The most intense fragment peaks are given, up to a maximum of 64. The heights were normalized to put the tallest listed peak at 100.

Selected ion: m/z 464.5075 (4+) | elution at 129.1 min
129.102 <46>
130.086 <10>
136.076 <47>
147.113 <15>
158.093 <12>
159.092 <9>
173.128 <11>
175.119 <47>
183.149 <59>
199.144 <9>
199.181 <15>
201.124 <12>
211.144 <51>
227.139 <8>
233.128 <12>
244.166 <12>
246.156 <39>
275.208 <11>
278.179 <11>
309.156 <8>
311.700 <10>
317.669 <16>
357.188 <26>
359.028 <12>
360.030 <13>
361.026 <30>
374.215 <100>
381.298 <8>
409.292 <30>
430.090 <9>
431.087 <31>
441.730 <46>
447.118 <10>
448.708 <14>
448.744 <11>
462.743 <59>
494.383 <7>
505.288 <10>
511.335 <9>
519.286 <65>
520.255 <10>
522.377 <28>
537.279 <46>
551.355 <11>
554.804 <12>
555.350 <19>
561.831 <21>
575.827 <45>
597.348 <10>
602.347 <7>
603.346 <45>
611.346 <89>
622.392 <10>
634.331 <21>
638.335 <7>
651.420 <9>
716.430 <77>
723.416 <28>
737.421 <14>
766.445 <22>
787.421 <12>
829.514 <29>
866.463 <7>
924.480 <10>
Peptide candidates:
1. SSKELELHLLAPYQAR, 99%
Modified residues: none | Formula: C83H135N23O25 | Theoretical neutral mass: 1853.9999 Da | Intensity explained: 43% | Bonds covered: 9 of 15 | Source protein: Midasin (Dmel\CG13185, A8DYB0) | Species: Drosophila melanogaster | Observed mass: 1854.001 Da | Stretches of unproven order: S1-L7
Peak assignments: 136.076 -> Imm-Y | 158.093 -> y1-NH3 | 175.119 -> y1 | 246.156 -> y2 | 309.156 -> y5-NH3^2 | 317.669 -> y5^2 | 357.188 -> y3-NH3 | 374.215 -> y3 | 462.743 -> b8^2 | 519.286 -> b9^2 | 520.255 -> y4-NH3 | 537.279 -> y4 | 575.827 -> b10^2 | 602.347 -> b11-H2O^2 | 611.346 -> b11^2 | 634.331 -> y5 | 787.421 -> b7 | 924.480 -> b8

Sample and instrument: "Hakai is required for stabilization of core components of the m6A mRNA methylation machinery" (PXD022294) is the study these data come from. Species of origin: Drosophila melanogaster. Conditions of this sample: strain: S2R+; material: cells; genotype: control knockdown (lacZ dsRNA). enzyme=trypsin. Setup: Q Exactive Plus, HCD.